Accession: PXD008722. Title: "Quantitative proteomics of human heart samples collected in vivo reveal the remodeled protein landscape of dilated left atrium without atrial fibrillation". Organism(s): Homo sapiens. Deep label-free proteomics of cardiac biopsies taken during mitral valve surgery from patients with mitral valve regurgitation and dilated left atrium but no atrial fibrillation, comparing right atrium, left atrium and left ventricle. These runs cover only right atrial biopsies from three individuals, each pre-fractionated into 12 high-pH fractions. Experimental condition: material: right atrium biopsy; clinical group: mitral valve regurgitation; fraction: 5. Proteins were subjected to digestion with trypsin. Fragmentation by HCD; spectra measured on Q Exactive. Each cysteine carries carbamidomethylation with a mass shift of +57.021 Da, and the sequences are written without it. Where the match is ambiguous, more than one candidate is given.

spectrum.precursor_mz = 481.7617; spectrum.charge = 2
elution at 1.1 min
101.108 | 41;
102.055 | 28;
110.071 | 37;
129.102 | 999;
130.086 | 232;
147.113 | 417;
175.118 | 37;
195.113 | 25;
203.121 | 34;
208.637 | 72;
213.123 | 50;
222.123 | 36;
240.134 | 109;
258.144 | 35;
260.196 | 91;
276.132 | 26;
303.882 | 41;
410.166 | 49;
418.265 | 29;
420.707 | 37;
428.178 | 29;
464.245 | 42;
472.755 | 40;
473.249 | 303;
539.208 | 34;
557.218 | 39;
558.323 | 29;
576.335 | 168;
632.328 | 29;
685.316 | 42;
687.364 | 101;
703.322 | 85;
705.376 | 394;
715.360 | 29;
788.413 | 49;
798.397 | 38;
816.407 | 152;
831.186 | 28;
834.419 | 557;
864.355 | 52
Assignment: KEEGTGTLK [firm, 99%]
Mods: none
Molecular formula: C40H71N11O16
Theoretical neutral mass: 961.5080 Da
Precursor mass error: +0.9 ppm
Share of listed intensity explained: 84%
Backbone bonds with an ion: 6 of 8
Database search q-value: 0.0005
Order not fixed by the main ion series: G4-T5, G6-T7
Fragment assignments: 129.102 [y1-H2O] | 834.419 [y8] | 147.113 [y1] | 705.376 [y7] | 473.249 [parent-NH3 2+] | 130.086 [y1-NH3] | 576.335 [y6] | 816.407 [b8] | 240.134 [b2-H2O] | 687.364 [y7-H2O] | 260.196 [y2] | 703.322 [b7] | 788.413 [a8] | 685.316 [b7-H2O] | 101.108 [a1] | 472.755 [parent-H2O 2+] | 798.397 [b8-H2O] | 258.144 [b2] | 418.265 [y4] | 558.323 [y6-H2O] | 102.055 [Imm-E]